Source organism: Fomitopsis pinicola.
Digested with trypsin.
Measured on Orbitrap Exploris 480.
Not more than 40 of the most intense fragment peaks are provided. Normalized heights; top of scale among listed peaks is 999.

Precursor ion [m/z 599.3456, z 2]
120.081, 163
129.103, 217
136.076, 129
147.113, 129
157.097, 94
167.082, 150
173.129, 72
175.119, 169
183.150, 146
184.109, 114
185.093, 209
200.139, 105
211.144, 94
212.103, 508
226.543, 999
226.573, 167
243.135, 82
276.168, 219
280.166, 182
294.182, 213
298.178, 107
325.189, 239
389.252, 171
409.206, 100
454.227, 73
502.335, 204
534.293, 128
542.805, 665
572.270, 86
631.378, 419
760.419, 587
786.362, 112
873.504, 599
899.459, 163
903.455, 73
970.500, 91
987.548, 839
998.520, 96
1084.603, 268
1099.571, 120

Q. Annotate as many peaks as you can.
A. y1 (175.119), y2 (276.168), y3 (389.252), y4 (502.335), y5 (631.378), y6 (760.419), y7 (873.504), y8 (987.548), y9 (1084.603), y9^2 (542.805), b2 (211.144), b3 (325.189), y9-NH3^2 (534.293), a2 (183.150), internal-PN-CO (184.109), internal-PN (212.103), internal-LE (243.135)

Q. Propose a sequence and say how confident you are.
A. IPNLEELITR
Confidence in the match: 0.99

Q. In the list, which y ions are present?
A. y1, y2, y3, y4, y5, y6, y7, y8 and y9.

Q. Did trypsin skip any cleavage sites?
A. No missed cleavages.

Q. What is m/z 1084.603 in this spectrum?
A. Assignment for m/z 1084.603: y9, i.e. the last 9 residues (PNLEELITR), charge 1+.

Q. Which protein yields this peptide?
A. Enoyl reductase (ER) domain-containing protein (FOMPIDRAFT_1116715, S8EJ12, Fomitopsis schrenkii), residues 310 to 319.